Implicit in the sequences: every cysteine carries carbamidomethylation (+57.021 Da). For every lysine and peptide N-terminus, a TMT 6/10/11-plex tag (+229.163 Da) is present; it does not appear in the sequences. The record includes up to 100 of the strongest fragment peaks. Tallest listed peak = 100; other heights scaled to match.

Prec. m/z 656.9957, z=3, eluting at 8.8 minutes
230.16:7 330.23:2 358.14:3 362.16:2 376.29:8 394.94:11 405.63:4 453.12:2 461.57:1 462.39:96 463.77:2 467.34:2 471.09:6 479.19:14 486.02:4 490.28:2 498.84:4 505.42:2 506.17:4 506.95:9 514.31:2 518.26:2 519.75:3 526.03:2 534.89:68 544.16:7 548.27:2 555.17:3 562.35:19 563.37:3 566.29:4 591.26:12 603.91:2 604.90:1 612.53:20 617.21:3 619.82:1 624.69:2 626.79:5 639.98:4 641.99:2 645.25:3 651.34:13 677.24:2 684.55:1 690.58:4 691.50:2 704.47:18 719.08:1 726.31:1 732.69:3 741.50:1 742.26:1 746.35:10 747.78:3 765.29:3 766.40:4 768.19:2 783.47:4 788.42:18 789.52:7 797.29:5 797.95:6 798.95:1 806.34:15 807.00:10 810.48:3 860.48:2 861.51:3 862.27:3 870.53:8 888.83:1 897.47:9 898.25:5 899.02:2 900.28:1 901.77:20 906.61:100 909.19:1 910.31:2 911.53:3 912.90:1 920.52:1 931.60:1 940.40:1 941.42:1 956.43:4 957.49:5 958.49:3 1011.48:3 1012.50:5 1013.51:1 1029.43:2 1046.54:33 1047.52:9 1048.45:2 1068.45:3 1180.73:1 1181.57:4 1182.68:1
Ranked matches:
  QCVENADLPEGEK plus a sodium ion in place of a proton (+21.982 Da), site not determined (0.90)
Assigned peaks: {"a1": 330.23, "b1": 358.14, "y1": 376.29, "y5++": 394.94, "a2": 490.28, "y7++": 519.75, "b7++": 534.89, "y3": 562.35, "y3 13C": 563.37, "b8++": 591.26, "y9++": 612.53, "b9++": 639.98, "precursor-H2O+++": 651.34, "b10++": 704.47, "b4": 746.35, "y5": 788.42, "y5 13C": 789.52, "y12++": 806.34, "b5": 860.48, "b7": 1068.45, "b8": 1181.57, "b8 13C": 1182.68}

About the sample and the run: Organism(s): Homo sapiens. Sample conditions: material: cell line lysate. Enzyme: trypsin. The instrument in this experiment was Orbitrap Fusion; ions were fragmented by CID. The fragment scans are low resolution (about ±0.5 m/z).